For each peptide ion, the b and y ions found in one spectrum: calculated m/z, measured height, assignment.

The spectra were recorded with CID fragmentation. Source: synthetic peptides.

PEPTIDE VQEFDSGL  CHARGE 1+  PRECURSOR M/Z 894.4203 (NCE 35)
<pre>
276.16 : 4 "y3"
357.18 : 27 "b3"
391.18 : 5 "y4"
504.25 : 41 "b4"
538.25 : 42 "y5"
619.27 : 89 "b5"
667.29 : 74 "y6"
706.30 : 93 "b6"
763.33 : 100 "b7"
795.35 : 7 "y7"
</pre>

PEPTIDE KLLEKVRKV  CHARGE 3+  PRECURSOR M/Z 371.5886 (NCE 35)
<pre>
242.19 : 1 "b2"
251.18 : 8 "y4^2"
306.71 : 5 "b5^2"
315.23 : 35 "y5^2"
355.27 : 2 "b3"
356.24 : 3 "b6^2"
379.75 : 3 "y6^2"
402.28 : 5 "y3"
434.29 : 5 "b7^2"
436.29 : 55 "y7^2"
484.31 : 10 "b4"
492.83 : 100 "y8^2"
498.34 : 49 "b8^2"
501.35 : 8 "y4"
612.41 : 1 "b5"
629.45 : 2 "y5"
758.49 : 2 "y6"
</pre>

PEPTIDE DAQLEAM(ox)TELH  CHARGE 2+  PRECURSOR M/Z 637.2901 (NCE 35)
<pre>
187.07 : 2 "b2"
269.16 : 6 "y2"
315.13 : 30 "b3"
398.20 : 9 "y3"
428.21 : 31 "b4"
480.23 : 1 "y8^2"
499.25 : 23 "y4"
544.26 : 50 "y9^2"
557.26 : 46 "b5"
579.78 : 7 "y10^2"
628.29 : 63 "b6"
646.29 : 24 "y5"
717.32 : 91 "y6"
775.33 : 16 "b7"
846.37 : 100 "y7"
876.38 : 10 "b8"
959.45 : 67 "y8"
1005.42 : 5 "b9"
1087.51 : 2 "y9"
1118.50 : 6 "b10"
</pre>

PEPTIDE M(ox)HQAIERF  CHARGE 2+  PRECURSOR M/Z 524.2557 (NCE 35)
<pre>
166.09 : 2 "y1"
285.10 : 55 "b2"
322.19 : 19 "y2"
413.16 : 28 "b3"
441.72 : 48 "b7^2"
451.23 : 67 "y3"
484.20 : 81 "b4"
564.31 : 27 "y4"
597.28 : 15 "b5"
635.35 : 77 "y5"
726.32 : 10 "b6"
763.41 : 100 "y6"
900.47 : 7 "y7"
</pre>

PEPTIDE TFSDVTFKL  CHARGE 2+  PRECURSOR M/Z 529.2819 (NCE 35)
<pre>
249.12 : 30 "b2"
260.20 : 8 "y2"
336.16 : 3 "b3"
407.27 : 7 "y3"
451.18 : 5 "b4"
463.73 : 38 "b8^2"
478.76 : 3 "y8^2"
508.31 : 13 "y4"
550.25 : 8 "b5"
607.38 : 4 "y5"
651.30 : 3 "b6"
722.41 : 7 "y6"
798.37 : 13 "b7"
809.44 : 100 "y7"
926.46 : 17 "b8"
956.51 : 2 "y8"
</pre>

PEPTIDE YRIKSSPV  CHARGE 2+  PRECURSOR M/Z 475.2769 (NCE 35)
<pre>
215.14 : 100 "y2"
302.17 : 16 "y3"
320.17 : 12 "b2"
324.70 : 2 "b5^2"
368.21 : 5 "b6^2"
389.20 : 5 "y4"
416.74 : 45 "b7^2"
433.26 : 11 "b3"
517.30 : 4 "y5"
561.35 : 43 "b4"
630.38 : 27 "y6"
648.38 : 14 "b5"
735.41 : 66 "b6"
</pre>

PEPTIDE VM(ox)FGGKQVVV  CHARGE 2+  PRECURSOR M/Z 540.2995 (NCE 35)
<pre>
217.15 : 6 "y2"
247.11 : 6 "b2"
382.69 : 1 "b7^2"
394.18 : 4 "b3"
432.23 : 36 "b8^2"
451.20 : 1 "b4"
481.76 : 100 "b9^2"
490.77 : 2 "y9^2"
508.22 : 5 "b5"
629.40 : 1 "y6"
636.32 : 2 "b6"
686.42 : 4 "y7"
764.38 : 3 "b7"
833.49 : 21 "y8"
863.44 : 27 "b8"
962.51 : 6 "b9"
</pre>

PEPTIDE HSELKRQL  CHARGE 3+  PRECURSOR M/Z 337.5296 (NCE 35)
<pre>
225.10 : 8 "b2"
260.16 : 2 "y2"
272.68 : 15 "y4^2"
329.22 : 100 "y5^2"
354.14 : 23 "b3"
376.21 : 4 "b6^2"
416.26 : 14 "y3"
437.26 : 18 "y7^2"
440.24 : 14 "b7^2"
467.22 : 3 "b4"
544.36 : 6 "y4"
</pre>

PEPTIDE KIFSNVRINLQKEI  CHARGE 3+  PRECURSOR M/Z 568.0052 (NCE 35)
<pre>
195.12 : 2 "y3^2"
242.19 : 3 "b2"
261.14 : 2 "y2"
389.25 : 5 "b3"
423.25 : 2 "b7^2"
476.29 : 3 "b4"
479.80 : 2 "b8^2"
507.31 : 2 "y8^2"
517.30 : 2 "y4"
536.82 : 3 "b9^2"
556.84 : 15 "y9^2"
593.36 : 5 "b10^2"
613.86 : 2 "y10^2"
657.38 : 23 "y11^2"
689.40 : 1 "b6"
721.44 : 43 "b12^2"
730.91 : 58 "y12^2"
744.43 : 1 "y6"
785.96 : 20 "b13^2"
787.46 : 100 "y13^2"
1072.63 : 4 "b9"
1185.71 : 3 "b10"
</pre>

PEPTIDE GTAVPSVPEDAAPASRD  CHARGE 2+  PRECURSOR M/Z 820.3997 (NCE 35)
<pre>
329.18 : 12 "b4"
377.18 : 1 "y3"
426.23 : 1 "b5"
448.22 : 2 "y4"
513.27 : 3 "b6"
514.74 : 3 "y10^2"
545.27 : 33 "y5"
564.27 : 2 "y11^2"
607.79 : 2 "y12^2"
612.34 : 35 "b7"
616.30 : 7 "y6"
656.31 : 92 "y13^2"
687.34 : 9 "y7"
705.85 : 15 "y14^2"
709.39 : 3 "b8"
741.37 : 3 "y15^2"
753.88 : 11 "b16^2"
791.89 : 5 "y16^2"
802.37 : 29 "y8"
838.43 : 2 "b9"
931.41 : 1 "y9"
953.46 : 2 "b10"
1024.49 : 5 "b11"
1028.46 : 100 "y10"
1095.53 : 17 "b12"
1127.53 : 3 "y11"
1192.58 : 2 "b13"
1214.56 : 4 "y12"
1263.62 : 2 "b14"
1311.62 : 92 "y13"
</pre>

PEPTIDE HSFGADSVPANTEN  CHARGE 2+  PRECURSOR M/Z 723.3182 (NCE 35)
<pre>
477.19 : 1 "y4"
485.22 : 1 "b10^2"
500.23 : 1 "b5"
592.77 : 2 "b12^2"
615.25 : 1 "b6"
645.28 : 100 "y6"
657.29 : 9 "b13^2"
702.28 : 5 "b7"
744.35 : 1 "y7"
801.35 : 95 "b8"
831.38 : 1 "y8"
898.41 : 2 "b9"
969.44 : 3 "b10"
1017.45 : 4 "y10"
1083.49 : 3 "b11"
1184.53 : 2 "b12"
1313.58 : 2 "b13"
</pre>

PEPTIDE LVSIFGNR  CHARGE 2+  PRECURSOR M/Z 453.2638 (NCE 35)
<pre>
175.12 : 1 "y1"
213.16 : 33 "b2"
289.16 : 2 "y2"
300.19 : 13 "b3"
346.18 : 25 "y3"
347.19 : 8 "y6^2"
396.72 : 4 "y7^2"
413.28 : 11 "b4"
493.25 : 46 "y4"
560.34 : 9 "b5"
606.34 : 18 "y5"
693.37 : 100 "y6"
</pre>

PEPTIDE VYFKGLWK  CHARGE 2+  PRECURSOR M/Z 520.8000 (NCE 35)
<pre>
263.14 : 21 "b2"
298.17 : 1 "b5^2"
316.20 : 2 "y5^2"
333.19 : 6 "y2"
389.73 : 20 "y6^2"
410.21 : 4 "b3"
446.28 : 4 "y3"
447.75 : 7 "b7^2"
471.27 : 62 "y7^2"
503.30 : 62 "y4"
538.30 : 1 "b4"
595.32 : 1 "b5"
631.39 : 19 "y5"
708.41 : 7 "b6"
778.46 : 100 "y6"
894.49 : 11 "b7"
941.52 : 8 "y7"
</pre>

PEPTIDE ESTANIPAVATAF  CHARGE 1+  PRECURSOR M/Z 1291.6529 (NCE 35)
<pre>
616.29 : 4 "b6"
676.37 : 89 "y7"
713.35 : 2 "b7"
784.38 : 5 "b8"
789.45 : 8 "y8"
883.45 : 38 "b9"
903.49 : 4 "y9"
954.49 : 28 "b10"
974.53 : 3 "y10"
1055.54 : 31 "b11"
1075.58 : 4 "y11"
1126.57 : 100 "b12"
</pre>